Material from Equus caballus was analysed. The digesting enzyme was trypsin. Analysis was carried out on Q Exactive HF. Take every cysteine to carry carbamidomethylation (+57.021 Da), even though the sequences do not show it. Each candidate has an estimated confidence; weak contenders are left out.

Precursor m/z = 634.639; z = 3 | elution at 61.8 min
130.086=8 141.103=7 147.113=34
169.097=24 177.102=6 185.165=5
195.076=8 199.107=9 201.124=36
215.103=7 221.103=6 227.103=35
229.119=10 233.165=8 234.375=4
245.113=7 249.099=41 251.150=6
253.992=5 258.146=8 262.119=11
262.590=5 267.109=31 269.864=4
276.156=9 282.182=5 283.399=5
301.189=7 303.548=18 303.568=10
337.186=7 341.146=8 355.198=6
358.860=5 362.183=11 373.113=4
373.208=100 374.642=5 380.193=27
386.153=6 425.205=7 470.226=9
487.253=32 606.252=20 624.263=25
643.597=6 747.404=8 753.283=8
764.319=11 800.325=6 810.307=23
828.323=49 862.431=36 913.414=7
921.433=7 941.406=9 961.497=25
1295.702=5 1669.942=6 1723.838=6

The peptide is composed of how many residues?
16 residues long.

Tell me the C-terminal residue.
K, lysine.

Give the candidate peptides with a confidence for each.
EHLQ[Deamidated]DM[Oxidation]GLVDLFNPEK
Est. probability: 0.98
Lower-ranked matches: none in contention

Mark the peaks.
130.086 [y1-NH3]; 147.113 [y1]; 199.107 [PE-CO internal]; 201.124 [DL-CO internal]; 215.103 [VD internal]; 227.103 [PE internal]; 229.119 [DL internal]; 249.099 [b2-H2O]; 251.150 [HL internal]; 258.146 [y2-H2O]; 262.119 [FN internal]; 267.109 [b2]; 276.156 [y2]; 341.146 [NPE internal]; 355.198 [y3-H2O]; 362.183 [b3-H2O]; 373.208 [y3]; 380.193 [b3]; 386.153 [b6 2+]; 470.226 [y4-NH3]; 487.253 [y4]; 606.252 [b5-H2O]; 624.263 [b5]; 747.404 [y6]; 753.283 [b6-H2O]; 764.319 [b7-CH4SO]; 800.325 [a7]; 810.307 [b7-H2O]; 828.323 [b7]; 862.431 [y7]; 913.414 [a8]; 941.406 [b8]; 961.497 [y8]